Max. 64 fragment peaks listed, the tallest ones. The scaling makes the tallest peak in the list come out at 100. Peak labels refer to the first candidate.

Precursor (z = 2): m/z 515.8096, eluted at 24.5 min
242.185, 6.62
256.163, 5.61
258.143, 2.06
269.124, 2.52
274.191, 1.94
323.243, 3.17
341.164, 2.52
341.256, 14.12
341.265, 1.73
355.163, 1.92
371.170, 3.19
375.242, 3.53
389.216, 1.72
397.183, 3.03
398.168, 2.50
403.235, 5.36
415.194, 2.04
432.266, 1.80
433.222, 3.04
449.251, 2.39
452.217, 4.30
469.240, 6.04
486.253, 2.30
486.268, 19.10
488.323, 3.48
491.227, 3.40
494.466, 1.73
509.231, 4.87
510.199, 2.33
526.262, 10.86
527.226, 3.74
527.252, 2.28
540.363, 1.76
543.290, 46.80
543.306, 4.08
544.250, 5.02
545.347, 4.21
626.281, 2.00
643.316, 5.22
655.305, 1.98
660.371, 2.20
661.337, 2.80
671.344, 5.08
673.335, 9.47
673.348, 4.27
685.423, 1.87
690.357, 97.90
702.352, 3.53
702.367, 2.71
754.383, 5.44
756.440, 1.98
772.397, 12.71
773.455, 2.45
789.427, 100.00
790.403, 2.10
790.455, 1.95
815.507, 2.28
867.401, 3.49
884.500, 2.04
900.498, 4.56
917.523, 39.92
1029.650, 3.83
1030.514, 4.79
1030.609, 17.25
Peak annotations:
* 389.216 = y3
* 486.268 = y4
* 543.290 = y5
* 690.357 = y6
* 789.427 = y7
* 917.523 = y8
* 242.185 = b2
* 341.256 = b3
* 488.323 = b4
* 545.347 = b5
* 756.440 = b7
* 884.500 = b8
* 258.143 = y2-NH3
* 469.240 = y4-NH3
* 526.262 = y5-NH3
* 673.335 = y6-NH3
* 772.397 = y7-NH3
* 900.498 = y8-NH3
* 323.243 = b3-H2O
* 1030.609 = parent
* 269.124 = GPN internal
* 375.242 = KVF internal
* 397.183 = GPNQ internal
First choice: LKVFGPNQK, probability 0.99
Modified residues: none
Precursor mass error: +7.3 ppm
Matched intensity: 76%
Cleavages seen: 8 of 8
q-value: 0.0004
Protein match: Phosphoribosylamine--glycine ligase (purD, A0A3M7LCL0)
Position in protein: 85-93
Species: Chryseobacterium nematophagum
Neutral mass: 1029.605 Da
Order not shown by the fragments: none

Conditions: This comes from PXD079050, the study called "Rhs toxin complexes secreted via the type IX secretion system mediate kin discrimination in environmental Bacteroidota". The sample under study is from Chryseobacterium nematophagum. Sample conditions: material: culture supernatant (secreted proteins); time: overnight culture; extract: TCA precipitation. The proteins were cleaved with trypsin. The instrument used was timsTOF HT.